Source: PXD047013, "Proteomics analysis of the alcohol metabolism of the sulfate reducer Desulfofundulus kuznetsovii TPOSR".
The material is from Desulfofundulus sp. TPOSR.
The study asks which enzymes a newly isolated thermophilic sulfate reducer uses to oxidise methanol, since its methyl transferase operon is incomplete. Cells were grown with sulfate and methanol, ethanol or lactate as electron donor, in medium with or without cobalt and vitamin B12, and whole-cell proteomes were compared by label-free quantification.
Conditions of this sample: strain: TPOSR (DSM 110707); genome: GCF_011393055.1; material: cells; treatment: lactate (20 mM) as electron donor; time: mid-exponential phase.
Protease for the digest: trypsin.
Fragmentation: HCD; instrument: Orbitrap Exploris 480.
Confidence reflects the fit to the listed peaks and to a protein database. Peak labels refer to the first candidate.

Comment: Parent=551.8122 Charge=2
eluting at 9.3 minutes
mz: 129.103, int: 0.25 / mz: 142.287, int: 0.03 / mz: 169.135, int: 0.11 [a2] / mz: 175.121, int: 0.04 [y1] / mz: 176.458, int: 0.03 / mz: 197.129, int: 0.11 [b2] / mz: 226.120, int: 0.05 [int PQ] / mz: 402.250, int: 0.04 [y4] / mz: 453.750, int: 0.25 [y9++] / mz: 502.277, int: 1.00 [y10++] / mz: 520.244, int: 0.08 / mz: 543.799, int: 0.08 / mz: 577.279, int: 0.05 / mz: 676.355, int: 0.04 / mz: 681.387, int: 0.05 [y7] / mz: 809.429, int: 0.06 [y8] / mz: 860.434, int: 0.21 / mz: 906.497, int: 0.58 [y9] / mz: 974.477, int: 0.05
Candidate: VPPQAAHGVAR [99%]
PTMs: none
Monoisotopic mass: 1101.6043 Da
Bonds covered: 6 of 10
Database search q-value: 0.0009
From protein: Valine--tRNA ligase (valS, A0A1M6FKP0)
Residues: 792-802
Precursor neutral mass: 1101.610 Da
Order taken from the database: A5-H7, G8-A10